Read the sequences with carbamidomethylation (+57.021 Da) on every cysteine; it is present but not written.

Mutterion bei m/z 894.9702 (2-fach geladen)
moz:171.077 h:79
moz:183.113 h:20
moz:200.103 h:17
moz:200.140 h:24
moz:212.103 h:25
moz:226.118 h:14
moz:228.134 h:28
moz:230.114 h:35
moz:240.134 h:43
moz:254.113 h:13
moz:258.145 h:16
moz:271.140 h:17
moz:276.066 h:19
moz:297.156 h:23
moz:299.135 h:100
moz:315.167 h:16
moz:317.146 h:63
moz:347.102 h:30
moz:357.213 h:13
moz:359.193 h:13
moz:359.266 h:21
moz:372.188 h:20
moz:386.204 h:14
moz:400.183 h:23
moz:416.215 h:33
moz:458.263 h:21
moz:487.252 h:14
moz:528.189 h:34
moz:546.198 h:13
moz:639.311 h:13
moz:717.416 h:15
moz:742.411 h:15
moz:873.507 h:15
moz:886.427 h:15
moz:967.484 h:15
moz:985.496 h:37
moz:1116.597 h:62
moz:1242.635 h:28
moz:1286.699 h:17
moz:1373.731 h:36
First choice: STQVSGIGADGVQTEKVL (good)
Modified residues: none | Monoisotopic mass: 1787.9265 Da | Mass error: -0.4 ppm | Share of listed intensity explained: 72% | Organism: Caenorhabditis elegans | Observed mass: 1787.926 Da | Specificity: one end was not made by the enzyme | Order taken from the database: S1-Q3, G6-I7, G8-D10, G11-V12, Q13-E15, K16-L18
Marked peaks:
moz:171.077 h:79 assignment:b2-H2O
moz:183.113 h:20 assignment:unassigned
moz:200.103 h:17 assignment:unassigned
moz:200.140 h:24 assignment:internal QV-CO
moz:212.103 h:25 assignment:internal TQ-H2O
moz:226.118 h:14 assignment:unassigned
moz:228.134 h:28 assignment:internal QV
moz:230.114 h:35 assignment:internal TQ
moz:240.134 h:43 assignment:internal EK-H2O
moz:254.113 h:13 assignment:unassigned
moz:258.145 h:16 assignment:internal EK
moz:271.140 h:17 assignment:unassigned
moz:276.066 h:19 assignment:unassigned
moz:297.156 h:23 assignment:internal QVS-H2O
moz:299.135 h:100 assignment:b3-H2O
moz:315.167 h:16 assignment:internal QVS
moz:317.146 h:63 assignment:b3
moz:347.102 h:30 assignment:unassigned
moz:357.213 h:13 assignment:internal EKV
moz:359.193 h:13 assignment:internal TEK
moz:359.266 h:21 assignment:y3
moz:372.188 h:20 assignment:internal QVSG
moz:386.204 h:14 assignment:internal GVQT
moz:400.183 h:23 assignment:internal DGVQ
moz:416.215 h:33 assignment:b4
moz:458.263 h:21 assignment:internal TEKV
moz:487.252 h:14 assignment:internal QTEK
moz:528.189 h:34 assignment:unassigned
moz:546.198 h:13 assignment:unassigned
moz:639.311 h:13 assignment:unassigned
moz:717.416 h:15 assignment:y6
moz:742.411 h:15 assignment:unassigned
moz:873.507 h:15 assignment:y8
moz:886.427 h:15 assignment:unassigned
moz:967.484 h:15 assignment:unassigned
moz:985.496 h:37 assignment:unassigned
moz:1116.597 h:62 assignment:y11
moz:1242.635 h:28 assignment:unassigned
moz:1286.699 h:17 assignment:y13
moz:1373.731 h:36 assignment:y14

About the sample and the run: The sample was obtained from Caenorhabditis elegans. Sample details: strain: syp-4::ha(ie29); gfp::cosa-1(meIs8); genotype: HA-tagged SYP-4, GFP-tagged COSA-1; material: meiotic nuclei from germline; time: young adult (48 hours after L1); medium: peptone-enriched nematode growth medium with E. coli OP50; treatment: bait: anti-HA antibody (SYP-4::HA); extract: anti-HA immunoprecipitation, in-gel digestion. The enzyme used for digestion was chymotrypsin.